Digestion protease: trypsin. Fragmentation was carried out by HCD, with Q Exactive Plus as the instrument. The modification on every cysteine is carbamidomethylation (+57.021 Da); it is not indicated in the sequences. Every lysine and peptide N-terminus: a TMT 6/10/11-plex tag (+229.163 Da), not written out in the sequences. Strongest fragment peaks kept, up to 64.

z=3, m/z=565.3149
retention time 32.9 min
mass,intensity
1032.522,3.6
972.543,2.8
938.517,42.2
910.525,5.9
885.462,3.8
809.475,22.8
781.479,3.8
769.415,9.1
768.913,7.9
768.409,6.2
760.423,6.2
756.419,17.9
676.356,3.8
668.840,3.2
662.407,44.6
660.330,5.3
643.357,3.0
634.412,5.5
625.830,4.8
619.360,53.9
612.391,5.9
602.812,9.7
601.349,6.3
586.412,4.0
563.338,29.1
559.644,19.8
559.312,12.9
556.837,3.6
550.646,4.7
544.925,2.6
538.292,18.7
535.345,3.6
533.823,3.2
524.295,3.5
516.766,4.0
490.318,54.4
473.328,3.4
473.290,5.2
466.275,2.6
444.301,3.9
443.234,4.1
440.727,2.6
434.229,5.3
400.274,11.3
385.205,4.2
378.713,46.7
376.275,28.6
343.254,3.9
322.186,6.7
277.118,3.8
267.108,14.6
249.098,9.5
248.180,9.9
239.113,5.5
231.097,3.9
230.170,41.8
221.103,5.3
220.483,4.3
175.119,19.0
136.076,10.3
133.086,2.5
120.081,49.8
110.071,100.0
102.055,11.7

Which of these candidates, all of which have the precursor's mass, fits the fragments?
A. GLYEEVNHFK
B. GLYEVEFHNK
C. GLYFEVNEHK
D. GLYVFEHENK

The answer is D. b and y ions matched in the spectrum: 3 for A, 5 for B, 6 for C and 16 for D.

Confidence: almost certain
Peak assignments: 110.071 -> imm H | 490.318 -> y2 | 619.360 -> y3 | 120.081 -> imm F | 378.713 -> y4++ | 662.407 -> b4 | 938.517 -> b6 | 230.170 -> cleaved tag | 563.338 -> b3 | 376.275 -> y1 | 809.475 -> b5 | 559.644 -> p-NH3+++ | 538.292 -> b7++ | 756.419 -> y4 | 267.108 -> internal-EH | 559.312 -> p-H2O+++ | 102.055 -> imm E | 400.274 -> b2 | 136.076 -> imm Y | 602.812 -> b8++ | 249.098 -> internal-EH-H2O | 601.349 -> y3-H2O | 910.525 -> a6 | 239.113 -> internal-EH-CO | 634.412 -> a4 | 434.229 -> y5-H2O++ | 473.290 -> y2-NH3 | 443.234 -> y5++ | 516.766 -> y6++ | 277.118 -> internal-FE | 885.462 -> y5 | 781.479 -> a5 | 1032.522 -> y6 | 535.345 -> a3